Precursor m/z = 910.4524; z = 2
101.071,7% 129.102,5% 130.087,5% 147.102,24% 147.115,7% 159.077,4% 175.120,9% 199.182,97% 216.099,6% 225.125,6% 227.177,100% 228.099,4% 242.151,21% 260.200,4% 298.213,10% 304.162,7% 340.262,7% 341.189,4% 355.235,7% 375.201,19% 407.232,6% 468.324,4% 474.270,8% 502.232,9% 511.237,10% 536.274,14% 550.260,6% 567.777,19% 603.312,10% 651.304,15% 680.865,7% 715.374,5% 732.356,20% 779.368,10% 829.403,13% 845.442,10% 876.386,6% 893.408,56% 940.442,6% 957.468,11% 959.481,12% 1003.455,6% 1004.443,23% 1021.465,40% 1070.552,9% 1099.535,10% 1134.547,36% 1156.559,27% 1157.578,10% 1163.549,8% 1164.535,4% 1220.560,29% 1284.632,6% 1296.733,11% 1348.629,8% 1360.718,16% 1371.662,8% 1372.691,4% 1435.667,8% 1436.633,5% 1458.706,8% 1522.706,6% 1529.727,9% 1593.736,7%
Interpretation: IIASSQGGM(+15.99)NIEEVAER 99%
Modified residues: oxidation on M9
Share of listed intensity explained: 50%
Cleavages seen: 14 of 16
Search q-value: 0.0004
From protein: Succinate--CoA ligase [ADP-forming] subunit beta, mitochondrial (LSC2, P53312)
Position in protein: 160-176
Protein's organism: Saccharomyces cerevisiae
Observed mass: 1818.890 Da
Order taken from the database: G8-M9
Peak labels: b2 at 227.177 | a2 at 199.182 | y11 at 1220.560 | y11-CH4SO at 1156.559 | y6 at 732.356 | y3 at 375.201 | y8 at 959.481 | b10-H2O at 957.468 | y5 at 603.312 | b3 at 298.213 | y7 at 845.442 | b11-H2O at 1070.552 | y1 at 175.120 | y15-CH4SO at 1529.727 | y13 at 1435.667 | y12 at 1348.629 | y10 at 1163.549 | y13-CH4SO at 1371.662 | y4 at 474.270 | immonium Q at 101.071 | y15 at 1593.736 | y2 at 304.162 | int SQ at 216.099 | y12-CH4SO at 1284.632 | y14 at 1522.706 | int AS at 159.077

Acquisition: The sample material stems from Saccharomyces cerevisiae. Experimental condition: material: mitochondria; genotype: fmp40 deletion; method: Orbitrap Exploris 480, DDA positive mode. enzyme=trypsin. Ion dissociation was performed by HCD.